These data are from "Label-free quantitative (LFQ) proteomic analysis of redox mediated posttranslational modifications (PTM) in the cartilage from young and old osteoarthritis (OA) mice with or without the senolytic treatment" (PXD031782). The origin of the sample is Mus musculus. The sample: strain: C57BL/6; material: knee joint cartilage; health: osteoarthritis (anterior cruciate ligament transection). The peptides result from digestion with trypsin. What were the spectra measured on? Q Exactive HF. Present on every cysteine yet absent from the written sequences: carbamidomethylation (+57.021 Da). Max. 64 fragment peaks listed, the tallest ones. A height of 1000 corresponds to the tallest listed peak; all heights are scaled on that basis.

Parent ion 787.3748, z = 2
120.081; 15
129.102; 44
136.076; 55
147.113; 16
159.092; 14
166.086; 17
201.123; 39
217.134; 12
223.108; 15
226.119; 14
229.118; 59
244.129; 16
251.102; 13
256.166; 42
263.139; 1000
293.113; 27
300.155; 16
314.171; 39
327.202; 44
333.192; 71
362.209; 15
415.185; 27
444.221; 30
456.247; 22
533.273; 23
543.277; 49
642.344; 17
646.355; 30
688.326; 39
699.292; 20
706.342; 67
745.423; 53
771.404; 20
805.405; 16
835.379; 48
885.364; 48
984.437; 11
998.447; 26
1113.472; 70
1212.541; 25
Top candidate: VEADKYEYDVVPF, very high
Precursor mass error: +0.2 ppm | Cleavages seen: 11 of 12 | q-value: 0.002 | Measured neutral mass: 1572.735 Da | Order not shown by the fragments: V1-E2
Identified fragments: {"y1": 166.086, "y2": 263.139, "y3": 362.209, "b2": 229.118, "b3": 300.155, "b4": 415.185, "b5": 543.277, "b6": 706.342, "b7": 835.379, "b8": 998.447, "b9": 1113.472, "b10": 1212.541, "b6-H2O": 688.326, "a2": 201.123, "DK internal": 244.129, "YE internal": 293.113, "DVV internal": 314.171, "Imm-F": 120.081, "Imm-Y": 136.076}